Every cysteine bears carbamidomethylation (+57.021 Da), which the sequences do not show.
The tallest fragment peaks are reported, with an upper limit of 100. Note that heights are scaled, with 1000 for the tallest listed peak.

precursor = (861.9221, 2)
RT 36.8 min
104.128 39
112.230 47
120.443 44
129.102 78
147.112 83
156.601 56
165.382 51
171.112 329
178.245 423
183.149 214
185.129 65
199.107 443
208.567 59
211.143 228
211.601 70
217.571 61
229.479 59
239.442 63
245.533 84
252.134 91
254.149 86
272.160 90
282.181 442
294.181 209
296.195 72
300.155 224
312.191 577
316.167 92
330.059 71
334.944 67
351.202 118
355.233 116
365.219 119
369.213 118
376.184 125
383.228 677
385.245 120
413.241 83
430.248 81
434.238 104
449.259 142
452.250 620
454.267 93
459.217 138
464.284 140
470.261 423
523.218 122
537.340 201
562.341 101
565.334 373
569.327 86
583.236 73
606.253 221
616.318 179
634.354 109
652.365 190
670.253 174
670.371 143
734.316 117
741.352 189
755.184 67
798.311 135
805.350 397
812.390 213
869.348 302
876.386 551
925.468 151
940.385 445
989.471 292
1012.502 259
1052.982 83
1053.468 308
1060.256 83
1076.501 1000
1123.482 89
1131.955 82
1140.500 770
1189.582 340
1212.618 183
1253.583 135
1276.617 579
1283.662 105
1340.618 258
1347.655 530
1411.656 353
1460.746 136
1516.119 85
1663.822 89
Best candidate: TPIASISLAAQM(ox)M(ox)NDK (almost certain)
Mods: oxidation on M12 and oxidation on M13
Mass error: -1.8 ppm
Bond coverage: 13 of 15
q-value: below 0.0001
Residues whose order the peaks leave open: T1-P2, N14-D15
Labelled peaks: y1-H2O (129.102), y1 (147.112), a2 (171.112), internal PI-CO (183.149), internal IA (185.129), b2 (199.107), internal PI (211.143), internal IAS-H2O (254.149), internal IAS (272.160), internal PIA (282.181), b3-H2O (294.181), b3 (312.191), a4 (355.233), b4-H2O (365.219), internal PIAS (369.213), y3 (376.184), b4 (383.228), internal IASI (385.245), b5-H2O (452.250), y4-CH4SO (459.217), b5 (470.261), y4 (523.218), b6-H2O (565.334), internal PIASIS (569.327), y5-CH4SO (606.253), b7-H2O (652.365), y5 (670.253), b7 (670.371), y6-CH4SO (734.316), y6 (798.311), y7-CH4SO (805.350), y7 (869.348), y8-CH4SO (876.386), y8 (940.385), y9-CH4SO (989.471), y9 (1053.468), y10-CH4SO (1076.501), y10-NH3 (1123.482), y10 (1140.500), y11-CH4SO (1189.582), y11 (1253.583), y12-CH4SO (1276.617), b13-CH4SO (1283.662), y12 (1340.618), b13 (1347.655), y13 (1411.656), y14-CH4SO (1460.746)

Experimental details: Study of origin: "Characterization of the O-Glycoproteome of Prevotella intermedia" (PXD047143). Species sampled: Prevotella intermedia ATCC 25611 = DSM 20706. Sample conditions: strain: ATCC 25611. Enzyme: trypsin. Mass spectrometer used: Orbitrap Fusion Lumos.